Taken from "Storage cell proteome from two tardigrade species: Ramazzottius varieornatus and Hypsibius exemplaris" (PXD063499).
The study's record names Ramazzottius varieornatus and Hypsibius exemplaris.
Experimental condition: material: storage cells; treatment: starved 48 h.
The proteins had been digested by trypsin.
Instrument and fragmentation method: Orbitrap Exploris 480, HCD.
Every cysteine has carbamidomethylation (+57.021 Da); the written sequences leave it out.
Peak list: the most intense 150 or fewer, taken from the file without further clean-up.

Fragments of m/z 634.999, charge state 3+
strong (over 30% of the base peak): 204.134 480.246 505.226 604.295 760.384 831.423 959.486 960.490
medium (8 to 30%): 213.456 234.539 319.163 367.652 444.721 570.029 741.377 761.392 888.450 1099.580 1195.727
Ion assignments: y2 204.134, y3 319.163, b9++ 480.246, y5 505.226, y6 604.295, b7 741.377, y8 760.384, y8 isotope 761.392, y9 831.423, b8 888.450, b9 959.486, b9 isotope 960.490
ID: TEGKPEVFALAGVVGEDGK
Estimated confidence: very strong, 99%
Modifications: none | Chemical formula: C84H135N21O29 | Monoisotopic mass: 1901.9735 Da | Share of listed intensity explained: 83% | Bond coverage: 9 of 18 | Protein: Nidogen-1 (BV898_13788, A0A1W0W9M4) | Residues: 200-218 | Taxon: Hypsibius exemplaris | Precursor neutral mass: 1901.975 Da